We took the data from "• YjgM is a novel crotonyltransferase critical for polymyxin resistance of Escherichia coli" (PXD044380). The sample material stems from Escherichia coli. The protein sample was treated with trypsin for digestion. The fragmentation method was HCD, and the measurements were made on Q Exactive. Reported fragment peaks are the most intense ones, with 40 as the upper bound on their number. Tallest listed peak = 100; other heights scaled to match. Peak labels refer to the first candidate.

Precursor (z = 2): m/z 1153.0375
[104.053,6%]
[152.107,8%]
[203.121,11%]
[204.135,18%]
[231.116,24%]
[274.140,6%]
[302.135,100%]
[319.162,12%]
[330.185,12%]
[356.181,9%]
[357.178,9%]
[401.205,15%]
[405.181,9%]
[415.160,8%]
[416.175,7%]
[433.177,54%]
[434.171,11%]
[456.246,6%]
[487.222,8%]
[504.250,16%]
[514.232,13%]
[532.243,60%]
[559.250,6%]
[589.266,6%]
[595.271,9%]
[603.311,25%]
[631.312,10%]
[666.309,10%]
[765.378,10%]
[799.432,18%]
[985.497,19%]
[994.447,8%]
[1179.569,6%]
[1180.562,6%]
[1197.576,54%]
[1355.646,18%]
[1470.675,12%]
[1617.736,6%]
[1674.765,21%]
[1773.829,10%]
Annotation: y2 = 204.14, y3 = 319.16, y6 = 603.31, y7 = 799.43, y9 = 985.50, y11 = 1197.58, y13 = 1355.65, y14 = 1470.68, y15 = 1617.74, y16 = 1674.77, b3 = 302.14, b4 = 433.18, b5 = 532.24, b6 = 631.31, y4-NH3 = 416.18, y11-H2O = 1179.57, b4-H2O = 415.16, b5-H2O = 514.23, a3 = 274.14, a4 = 405.18, a5 = 504.25, internal VM-CO = 203.12, internal VM = 231.12, internal VMV = 330.19, internal PDGEK(cr) = 595.27, internal PDGEK(cr)A = 666.31, imm. M = 104.05, y11-H2O 13C = 1180.56
Shortlist:
- SDVMVVGFDGTPDGEK(cr)AVNDGK, probability 98%
Chemical formula: C98H153N25O37S | Calculated mass: 2304.0580 Da | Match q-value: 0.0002 | Measured neutral mass: 2304.060 Da | Order taken from the database: S1-V3, G10-T11, P12-D13, G14-E15, A17-N19, G21-K22